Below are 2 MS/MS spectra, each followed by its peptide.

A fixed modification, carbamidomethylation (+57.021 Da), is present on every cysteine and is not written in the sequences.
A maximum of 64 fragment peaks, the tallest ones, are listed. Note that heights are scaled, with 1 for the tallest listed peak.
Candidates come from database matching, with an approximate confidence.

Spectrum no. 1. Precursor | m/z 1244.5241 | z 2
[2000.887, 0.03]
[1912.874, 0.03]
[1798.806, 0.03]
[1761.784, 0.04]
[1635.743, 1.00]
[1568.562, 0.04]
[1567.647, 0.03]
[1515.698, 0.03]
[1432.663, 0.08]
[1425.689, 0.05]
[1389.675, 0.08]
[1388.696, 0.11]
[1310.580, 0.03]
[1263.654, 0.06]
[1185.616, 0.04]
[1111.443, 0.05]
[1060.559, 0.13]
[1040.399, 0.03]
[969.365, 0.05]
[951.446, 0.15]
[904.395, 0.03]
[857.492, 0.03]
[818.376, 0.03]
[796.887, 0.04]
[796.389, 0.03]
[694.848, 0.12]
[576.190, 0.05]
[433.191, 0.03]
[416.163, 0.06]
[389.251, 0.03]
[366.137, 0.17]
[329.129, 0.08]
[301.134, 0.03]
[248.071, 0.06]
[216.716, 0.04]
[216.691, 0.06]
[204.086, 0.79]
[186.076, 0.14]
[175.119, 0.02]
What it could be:
#1 SCPACPGSN(HexNAc2Hex4)ITIR selected as M+1 (confidence 0.90)
Annotation:
Y1: 1635.743
HexNAc: 204.086
HexHexNAc: 366.137
HexNAc-H2O: 186.076
internal CPA: 329.129
Y0: 1432.663
b2: 248.071
b4: 416.163
b5: 576.190
y11: 1185.616
Y3: 2000.887
Y1^2+: 818.376
y3: 389.251
y8: 857.492
y1: 175.119

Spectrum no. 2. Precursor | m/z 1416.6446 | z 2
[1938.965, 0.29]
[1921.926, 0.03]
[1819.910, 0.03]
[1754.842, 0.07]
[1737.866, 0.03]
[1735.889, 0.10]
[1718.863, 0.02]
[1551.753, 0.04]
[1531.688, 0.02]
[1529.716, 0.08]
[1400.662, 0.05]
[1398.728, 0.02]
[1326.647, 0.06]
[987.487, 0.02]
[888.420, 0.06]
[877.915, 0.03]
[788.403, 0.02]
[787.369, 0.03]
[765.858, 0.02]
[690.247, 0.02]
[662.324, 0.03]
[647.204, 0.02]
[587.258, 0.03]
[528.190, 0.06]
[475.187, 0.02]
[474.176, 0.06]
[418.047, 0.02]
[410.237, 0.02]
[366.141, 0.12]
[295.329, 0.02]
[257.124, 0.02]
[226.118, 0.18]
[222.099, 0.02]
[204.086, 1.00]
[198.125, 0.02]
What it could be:
#1 ALPQPQN(HexNAc3Hex3)VTSLLGCTH selected as M+1 (confidence 0.90)
Annotation:
HexNAc: 204.086
Y1: 1938.965
internal PQ: 226.118
HexHexNAc: 366.141
Y0: 1735.889
Hex2HexNAc: 528.190
y8: 888.420
y4: 474.176
y12: 1326.647
y14: 1551.753
y5: 587.258
y7: 787.369
y9: 987.487
y2: 257.124
b4: 410.237
internal PQ-CO: 198.125

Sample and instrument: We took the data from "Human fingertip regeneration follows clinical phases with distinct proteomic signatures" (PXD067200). The sample is from Homo sapiens. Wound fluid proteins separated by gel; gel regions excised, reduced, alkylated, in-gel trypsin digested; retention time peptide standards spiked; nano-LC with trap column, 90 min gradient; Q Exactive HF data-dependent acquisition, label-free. Protease used: trypsin. MS used: Q Exactive HF.